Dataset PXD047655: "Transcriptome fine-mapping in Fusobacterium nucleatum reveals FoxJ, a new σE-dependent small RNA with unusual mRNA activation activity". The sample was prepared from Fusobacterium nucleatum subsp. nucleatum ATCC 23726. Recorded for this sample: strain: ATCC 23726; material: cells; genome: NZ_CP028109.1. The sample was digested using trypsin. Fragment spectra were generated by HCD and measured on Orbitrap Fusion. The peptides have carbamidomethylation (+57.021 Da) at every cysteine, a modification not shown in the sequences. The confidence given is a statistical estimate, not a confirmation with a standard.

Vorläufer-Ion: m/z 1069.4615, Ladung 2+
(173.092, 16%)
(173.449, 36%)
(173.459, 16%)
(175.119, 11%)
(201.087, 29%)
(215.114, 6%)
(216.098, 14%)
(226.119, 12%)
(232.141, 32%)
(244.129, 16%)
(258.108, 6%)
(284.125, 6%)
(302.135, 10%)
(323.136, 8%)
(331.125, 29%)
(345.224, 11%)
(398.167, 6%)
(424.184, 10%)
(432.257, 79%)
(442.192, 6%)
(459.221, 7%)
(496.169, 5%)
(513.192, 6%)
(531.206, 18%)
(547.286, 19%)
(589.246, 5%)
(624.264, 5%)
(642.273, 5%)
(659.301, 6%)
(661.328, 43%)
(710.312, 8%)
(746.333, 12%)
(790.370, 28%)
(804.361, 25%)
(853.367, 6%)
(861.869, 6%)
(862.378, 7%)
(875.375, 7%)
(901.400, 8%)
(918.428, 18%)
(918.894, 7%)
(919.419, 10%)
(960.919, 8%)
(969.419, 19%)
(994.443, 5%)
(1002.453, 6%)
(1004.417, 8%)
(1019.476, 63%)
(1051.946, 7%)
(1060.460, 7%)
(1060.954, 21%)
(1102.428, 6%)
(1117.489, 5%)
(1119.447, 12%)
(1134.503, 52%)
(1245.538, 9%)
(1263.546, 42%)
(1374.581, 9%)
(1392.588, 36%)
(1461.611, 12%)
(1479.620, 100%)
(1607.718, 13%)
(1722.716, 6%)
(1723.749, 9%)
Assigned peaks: 175.119: y1 +R | 232.141: y2 +G | 345.224: y3 +I | 432.257: y4 +S | 547.286: y5 +D | 661.328: y6 +N | 790.370: y7 +E | 918.428: y8 +Q | 1019.476: y9 +T | 1134.503: y10 +D | 1263.546: y11 +E | 1392.588: y12 +E | 1479.620: y13 +S | 1607.718: y14 +K | 804.361: y14²⁺ | 861.869: y15²⁺ +D | 918.894: y16²⁺ +N | 969.419: y17²⁺ +T | 201.087: b2 +AE | 302.135: b3 +T | 531.206: b5 +ND | 659.301: b6 +K | 746.333: b7 +S | 875.375: b8 +E | 1004.417: b9 +E | 1119.447: b10 +D | 215.114: y2-NH3 | 901.400: y8-NH3 | 1002.453: y9-NH3 | 1245.538: y11-H2O | 1374.581: y12-H2O | 1461.611: y13-H2O | 853.367: y15-NH3²⁺ | 284.125: b3-H2O | 398.167: b4-H2O | 513.192: b5-H2O | 642.273: b6-NH3 | 173.092: a2 | 1060.460: parent-H2O²⁺ | 1060.954: parent-NH3²⁺ | 216.098: internal TN | 244.129: internal DK | 258.108: internal QE | 331.125: internal TND | 459.221: internal TNDK
Top hit: AETNDKSEEDTQENDSIGR (prob. 99%)
Monoisotopic mass: 2136.9043 Da; Intensity explained: 84%; Backbone bonds with an ion: 17 of 18; From protein: Phosphoenolpyruvate-dependent sugar phosphotransferase system, EIIA 2 (fruA, D5RB98); Species: Fusobacterium nucleatum; Measured neutral mass: 2136.908 Da